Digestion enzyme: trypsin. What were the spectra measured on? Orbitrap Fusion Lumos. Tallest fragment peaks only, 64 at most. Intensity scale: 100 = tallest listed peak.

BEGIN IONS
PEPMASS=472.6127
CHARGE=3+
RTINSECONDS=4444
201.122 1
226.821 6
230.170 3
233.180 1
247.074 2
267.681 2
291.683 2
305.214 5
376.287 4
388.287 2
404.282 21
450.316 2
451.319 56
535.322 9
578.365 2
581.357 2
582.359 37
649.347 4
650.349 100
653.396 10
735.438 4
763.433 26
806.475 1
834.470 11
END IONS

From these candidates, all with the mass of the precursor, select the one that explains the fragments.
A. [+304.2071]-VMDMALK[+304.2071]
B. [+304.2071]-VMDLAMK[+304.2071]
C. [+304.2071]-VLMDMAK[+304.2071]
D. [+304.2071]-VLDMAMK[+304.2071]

[+304.2071]-VMDLAMK[+304.2071], labeled B. The counts of b and y ions that match are 4 for A, 9 for B, 4 for C and 7 for D.

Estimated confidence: 99%
Fragment matches:
247.074 → int. MD
291.683 → y2²⁺
305.214 → intact tag
376.287 → a1
404.282 → b1
451.319 → y1
535.322 → b2
582.359 → y2
650.349 → b3
653.396 → y3
735.438 → a4
763.433 → b4
806.475 → a5
834.470 → b5